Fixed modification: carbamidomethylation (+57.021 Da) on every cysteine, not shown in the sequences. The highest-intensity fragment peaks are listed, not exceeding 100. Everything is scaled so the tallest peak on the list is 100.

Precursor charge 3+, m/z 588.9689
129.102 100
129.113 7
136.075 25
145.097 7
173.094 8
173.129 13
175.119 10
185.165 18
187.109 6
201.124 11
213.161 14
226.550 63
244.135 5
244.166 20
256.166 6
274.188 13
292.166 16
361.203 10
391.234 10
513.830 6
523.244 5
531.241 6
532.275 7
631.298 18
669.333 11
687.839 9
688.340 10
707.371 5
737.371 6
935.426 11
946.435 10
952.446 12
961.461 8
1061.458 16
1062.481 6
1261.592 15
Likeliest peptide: YKVISIDNYHNSSPK (0.99)
Monoisotopic mass: 1763.8842 Da
Backbone bonds with an ion: 8 of 14
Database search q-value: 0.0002
Neutral mass: 1763.885 Da
Assigned peaks: y1-H2O = 129.102, Imm-Y = 136.075, y2 = 244.166, b2 = 292.166, b3 = 391.234, y9++ = 531.241, y5 = 532.275, y11++ = 631.298, y6 = 669.333, y12++ = 687.839, y12++ isotope = 688.340, y13++ = 737.371, y8 = 946.435, y9 = 1061.458, y11 = 1261.592

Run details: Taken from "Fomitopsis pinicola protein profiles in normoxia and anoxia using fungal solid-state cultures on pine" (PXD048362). Sampled organism(s): Fomitopsis pinicola. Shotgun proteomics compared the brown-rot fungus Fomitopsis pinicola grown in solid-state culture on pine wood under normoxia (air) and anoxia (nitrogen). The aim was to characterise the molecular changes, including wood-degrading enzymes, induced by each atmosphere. Proteins were subjected to digestion with trypsin. The instrument was Orbitrap Exploris 480.